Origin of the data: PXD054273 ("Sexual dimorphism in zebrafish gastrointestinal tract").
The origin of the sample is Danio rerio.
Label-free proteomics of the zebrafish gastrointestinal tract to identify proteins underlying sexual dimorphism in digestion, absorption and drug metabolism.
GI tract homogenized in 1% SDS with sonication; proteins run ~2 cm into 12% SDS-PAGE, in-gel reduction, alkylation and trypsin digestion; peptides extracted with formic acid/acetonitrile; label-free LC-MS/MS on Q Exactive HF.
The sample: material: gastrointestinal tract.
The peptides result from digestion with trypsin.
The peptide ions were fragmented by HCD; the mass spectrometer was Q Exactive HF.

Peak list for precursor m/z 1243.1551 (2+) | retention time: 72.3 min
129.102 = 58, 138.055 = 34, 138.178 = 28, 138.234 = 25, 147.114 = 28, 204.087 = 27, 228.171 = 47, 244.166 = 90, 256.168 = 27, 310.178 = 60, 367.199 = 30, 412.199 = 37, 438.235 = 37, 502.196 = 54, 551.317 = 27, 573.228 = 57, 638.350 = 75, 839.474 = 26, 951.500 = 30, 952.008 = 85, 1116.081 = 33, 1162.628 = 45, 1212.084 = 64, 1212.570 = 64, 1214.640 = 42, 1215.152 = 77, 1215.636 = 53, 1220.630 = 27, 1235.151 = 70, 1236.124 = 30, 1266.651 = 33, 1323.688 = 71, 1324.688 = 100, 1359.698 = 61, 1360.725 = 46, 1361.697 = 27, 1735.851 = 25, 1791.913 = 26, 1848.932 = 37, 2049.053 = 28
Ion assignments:
129.102  y(1)-H2O
147.114  y(1)
228.171  a(3)
256.168  b(3)
310.178  y(2)
412.199  int(PWQ)
438.235  y(3)
551.317  y(4)
638.350  y(5)
839.474  b(8)
951.500  y(15)^2+
1162.628  y(9)
1323.688  b(12)
1324.688  b(12) isotope
Potential peptides:
1. VVGGVD[Carbamidomethyl]VRPNSWPWQISLQYK 0.25
2. [Carbamidomethyl]-VVGGVDVRPNSWPWQISLQYK 0.05